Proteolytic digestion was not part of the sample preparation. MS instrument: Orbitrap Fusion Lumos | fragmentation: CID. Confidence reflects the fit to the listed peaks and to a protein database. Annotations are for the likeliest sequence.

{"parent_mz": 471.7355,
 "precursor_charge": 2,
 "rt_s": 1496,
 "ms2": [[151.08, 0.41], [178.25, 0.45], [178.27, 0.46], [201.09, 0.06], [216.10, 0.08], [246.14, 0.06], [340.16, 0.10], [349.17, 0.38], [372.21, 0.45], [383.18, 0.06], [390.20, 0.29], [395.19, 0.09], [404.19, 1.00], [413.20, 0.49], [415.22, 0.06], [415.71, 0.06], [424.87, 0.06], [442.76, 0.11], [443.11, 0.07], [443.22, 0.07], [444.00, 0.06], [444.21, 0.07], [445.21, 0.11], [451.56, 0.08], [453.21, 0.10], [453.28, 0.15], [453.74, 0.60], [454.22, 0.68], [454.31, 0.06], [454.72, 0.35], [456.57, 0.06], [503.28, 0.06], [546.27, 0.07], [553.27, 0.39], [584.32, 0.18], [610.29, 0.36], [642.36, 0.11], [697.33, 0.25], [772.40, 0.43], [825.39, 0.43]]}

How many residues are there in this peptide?
Residue count: 9.

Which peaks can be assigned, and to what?
- 246.14: y(2) +QV
- 390.20: y(4) +GS
- 503.28: y(5) +L
- 553.27: b(5)
- 610.29: b(6) +G
- 697.33: b(7) +S
- 349.17: b(7)²⁺
- 825.39: b(8) +Q
- 413.20: b(8)²⁺
- 340.16: b(7)-H2O²⁺
- 404.19: b(8)-H2O²⁺
- 216.10: internal-SQ

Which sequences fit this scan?
HTSNLGSQV (prob. 98%)

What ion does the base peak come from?
The peak at m/z 404.19 is assigned to b(8)-H2O²⁺, which represents the first 8 residues (HTSNLGSQ), charge 2+ after loss of water.

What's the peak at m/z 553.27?
m/z 553.27 is identified as b(5), representing the first 5 residues (HTSNL), charge 1+.

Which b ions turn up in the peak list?
b5, b6, b7 and b8.